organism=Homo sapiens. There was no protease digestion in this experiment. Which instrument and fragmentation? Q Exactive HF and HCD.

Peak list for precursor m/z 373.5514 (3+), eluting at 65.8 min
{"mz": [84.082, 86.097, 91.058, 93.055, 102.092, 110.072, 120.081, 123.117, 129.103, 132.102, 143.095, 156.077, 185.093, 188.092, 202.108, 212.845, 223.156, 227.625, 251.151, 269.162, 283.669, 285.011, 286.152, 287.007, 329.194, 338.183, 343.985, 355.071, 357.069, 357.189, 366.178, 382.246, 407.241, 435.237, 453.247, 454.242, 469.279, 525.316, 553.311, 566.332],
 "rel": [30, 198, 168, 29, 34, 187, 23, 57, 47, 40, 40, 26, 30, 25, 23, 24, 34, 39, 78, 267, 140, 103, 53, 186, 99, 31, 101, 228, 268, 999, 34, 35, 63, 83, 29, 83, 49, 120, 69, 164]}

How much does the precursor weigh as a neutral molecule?
By the relation M = (m/z − 1.00728) × 3, M is 1117.632 Da.

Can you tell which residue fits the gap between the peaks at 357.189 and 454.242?
Spacing 97.053 -> proline (P), residue mass 97.053.

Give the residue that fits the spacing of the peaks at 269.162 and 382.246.
The distance between the peaks is 113.084, which fits the residue mass of leucine or isoleucine (L/I), 113.084.

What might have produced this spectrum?
REAPVPSLHL [very strong]

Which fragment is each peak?
| m/z | ion |
|---|---|
| 132.102 | y1 |
| 269.162 | y2 |
| 382.246 | y3 |
| 469.279 | y4 |
| 566.332 | y5 |
| 283.669 | y5++ |
| 286.152 | b2 |
| 357.189 | b3 |
| 454.242 | b4 |
| 227.625 | b4++ |
| 553.311 | b5 |
| 251.151 | y2-H2O |
| 329.194 | a3 |
| 525.316 | a5 |
| 185.093 | internal PS |
| 338.183 | internal SLH |
| 435.237 | internal PSLH |
| 86.097 | imm L/I |
| 110.072 | imm H |